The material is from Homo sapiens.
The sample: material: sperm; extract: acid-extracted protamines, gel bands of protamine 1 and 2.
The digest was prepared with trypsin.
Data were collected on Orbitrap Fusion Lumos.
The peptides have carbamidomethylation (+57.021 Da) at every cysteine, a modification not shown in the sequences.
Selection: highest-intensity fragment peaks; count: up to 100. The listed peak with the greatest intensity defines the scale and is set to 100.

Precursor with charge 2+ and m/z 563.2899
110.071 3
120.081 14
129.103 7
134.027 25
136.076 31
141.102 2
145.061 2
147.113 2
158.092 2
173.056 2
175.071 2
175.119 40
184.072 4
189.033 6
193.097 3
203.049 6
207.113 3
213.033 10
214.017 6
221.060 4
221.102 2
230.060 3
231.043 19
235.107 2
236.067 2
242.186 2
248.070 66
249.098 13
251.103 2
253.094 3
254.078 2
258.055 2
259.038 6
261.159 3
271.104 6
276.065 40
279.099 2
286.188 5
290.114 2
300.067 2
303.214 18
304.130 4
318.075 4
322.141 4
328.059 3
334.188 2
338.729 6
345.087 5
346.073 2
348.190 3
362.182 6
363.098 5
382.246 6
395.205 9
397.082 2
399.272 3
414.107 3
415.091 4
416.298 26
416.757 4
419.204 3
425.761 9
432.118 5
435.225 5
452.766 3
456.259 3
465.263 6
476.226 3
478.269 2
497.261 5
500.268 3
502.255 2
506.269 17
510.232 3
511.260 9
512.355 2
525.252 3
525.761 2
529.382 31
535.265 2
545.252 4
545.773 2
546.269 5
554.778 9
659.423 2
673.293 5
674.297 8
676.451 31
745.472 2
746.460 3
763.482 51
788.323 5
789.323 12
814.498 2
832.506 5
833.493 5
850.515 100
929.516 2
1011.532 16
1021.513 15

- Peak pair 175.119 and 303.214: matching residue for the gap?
  Gap 128.095: lysine (K), residue mass 128.095.

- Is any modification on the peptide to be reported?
  Yes. The peptide carries the following: deamidation on N1.

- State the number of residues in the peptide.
  The peptide has 9 residues.

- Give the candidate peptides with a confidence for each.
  {"N(+0.98)CSSFLIKR": "firm"}

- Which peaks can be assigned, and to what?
  850.515 (y7), 248.070 (a2), 763.482 (y6), 175.119 (y1), 276.065 (b2), 676.451 (y5), 529.382 (y4), 416.298 (y3), 303.214 (y2), 120.081 (imm. F), 425.761 (y7^2+), 554.778 (precursor-17^2+), 338.729 (y5^2+), 259.038 (b2-17), 382.246 (y6^2+), 833.493 (y7-17), 345.087 (b3-18), 432.118 (b4-18), 286.188 (y2-17), 832.506 (y7-18), 497.261 (y8-17^2+), 363.098 (b3), 435.225 (internal SSFL), 416.757 (y7-18^2+), 304.130 (internal SSF-18), 322.141 (internal SSF), 746.460 (y6-17), 207.113 (internal SF-28), 348.190 (internal SFL), 261.159 (internal FL), 399.272 (y3-17), 158.092 (y1-17), 346.073 (b3-17), 235.107 (internal SF), 242.186 (internal IK), 512.355 (y4-17), 659.423 (y5-17), 258.055 (b2-18), 745.472 (y6-18), 175.071 (internal SS)

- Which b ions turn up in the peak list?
  b2 and b3.

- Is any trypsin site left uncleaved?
  The peptide has 1, after K8.

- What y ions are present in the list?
  y1, y2, y3, y4, y5, y6 and y7.